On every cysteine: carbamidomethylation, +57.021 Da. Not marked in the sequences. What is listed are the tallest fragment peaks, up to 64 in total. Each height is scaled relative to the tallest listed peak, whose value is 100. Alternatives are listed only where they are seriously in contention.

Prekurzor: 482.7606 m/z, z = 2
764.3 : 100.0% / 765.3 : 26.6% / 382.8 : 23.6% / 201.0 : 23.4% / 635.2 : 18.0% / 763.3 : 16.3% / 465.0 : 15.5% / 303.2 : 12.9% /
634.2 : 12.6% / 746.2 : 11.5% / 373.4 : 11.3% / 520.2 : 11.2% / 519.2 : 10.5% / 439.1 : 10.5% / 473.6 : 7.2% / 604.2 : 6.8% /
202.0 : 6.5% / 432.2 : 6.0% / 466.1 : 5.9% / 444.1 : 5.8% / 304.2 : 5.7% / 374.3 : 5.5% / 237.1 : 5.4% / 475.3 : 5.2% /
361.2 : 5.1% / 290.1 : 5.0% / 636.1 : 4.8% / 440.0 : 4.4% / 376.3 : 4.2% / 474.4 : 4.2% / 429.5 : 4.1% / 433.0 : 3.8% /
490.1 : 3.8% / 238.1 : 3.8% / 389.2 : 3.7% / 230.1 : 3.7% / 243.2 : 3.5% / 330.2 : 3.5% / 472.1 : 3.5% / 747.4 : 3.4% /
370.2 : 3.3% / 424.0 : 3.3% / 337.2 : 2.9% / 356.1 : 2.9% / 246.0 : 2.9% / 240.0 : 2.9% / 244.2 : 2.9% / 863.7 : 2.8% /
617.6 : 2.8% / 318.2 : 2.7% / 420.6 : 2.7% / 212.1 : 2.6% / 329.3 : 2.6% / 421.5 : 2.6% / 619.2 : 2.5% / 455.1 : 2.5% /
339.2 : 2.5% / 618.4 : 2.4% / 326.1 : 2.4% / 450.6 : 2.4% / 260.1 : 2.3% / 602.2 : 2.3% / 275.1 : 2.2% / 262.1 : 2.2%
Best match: TVCEVTKK
Estimated confidence: firm
Mods: only the fixed ones | Formula: C40H73N11O14S | Calculated monoisotopic mass: 963.5059 Da | Intensity explained: 45% | Bond coverage: 5 of 7 | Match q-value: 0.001 | Organism: Bacillus subtilis | Neutral mass: 963.507 Da | Residues whose order the peaks leave open: T1-V2
Assignments:
764.3 : 100.0% = y6 / 765.3 : 26.6% = y6 iso1 / 382.8 : 23.6% = y6++ / 201.0 : 23.4% = b2 / 635.2 : 18.0% = none / 763.3 : 16.3% = none / 465.0 : 15.5% = none / 303.2 : 12.9% = y5++ /
634.2 : 12.6% = none / 746.2 : 11.5% = y6-H2O / 373.4 : 11.3% = none / 520.2 : 11.2% = none / 519.2 : 10.5% = none / 439.1 : 10.5% = none / 473.6 : 7.2% = none / 604.2 : 6.8% = y5 /
202.0 : 6.5% = none / 432.2 : 6.0% = none / 466.1 : 5.9% = none / 444.1 : 5.8% = none / 304.2 : 5.7% = none / 374.3 : 5.5% = none / 237.1 : 5.4% = none / 475.3 : 5.2% = y4 /
361.2 : 5.1% = none / 290.1 : 5.0% = none / 636.1 : 4.8% = none / 440.0 : 4.4% = none / 376.3 : 4.2% = y3 / 474.4 : 4.2% = none / 429.5 : 4.1% = none / 433.0 : 3.8% = none /
490.1 : 3.8% = b4 / 238.1 : 3.8% = none / 389.2 : 3.7% = none / 230.1 : 3.7% = none / 243.2 : 3.5% = none / 330.2 : 3.5% = none / 472.1 : 3.5% = b4-H2O / 747.4 : 3.4% = none /
370.2 : 3.3% = none / 424.0 : 3.3% = none / 337.2 : 2.9% = none / 356.1 : 2.9% = none / 246.0 : 2.9% = none / 240.0 : 2.9% = none / 244.2 : 2.9% = none / 863.7 : 2.8% = none /
617.6 : 2.8% = none / 318.2 : 2.7% = none / 420.6 : 2.7% = none / 212.1 : 2.6% = none / 329.3 : 2.6% = none / 421.5 : 2.6% = none / 619.2 : 2.5% = none / 455.1 : 2.5% = none /
339.2 : 2.5% = none / 618.4 : 2.4% = none / 326.1 : 2.4% = none / 450.6 : 2.4% = none / 260.1 : 2.3% = none / 602.2 : 2.3% = none / 275.1 : 2.2% = y2 / 262.1 : 2.2% = none

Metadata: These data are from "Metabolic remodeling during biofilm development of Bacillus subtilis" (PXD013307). Sample: Bacillus subtilis subsp. subtilis NCIB 3610 = ATCC 6051 = DSM 10. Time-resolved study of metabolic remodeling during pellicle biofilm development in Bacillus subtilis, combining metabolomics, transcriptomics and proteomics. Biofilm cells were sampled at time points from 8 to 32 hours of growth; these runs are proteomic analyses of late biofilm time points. The sample: strain: NCIB 3610; material: pellicle biofilm cells; time: 28 h. Protease: trypsin. MS2 fragmentation method: HCD. MS2 resolution: low (0.5 m/z tolerance).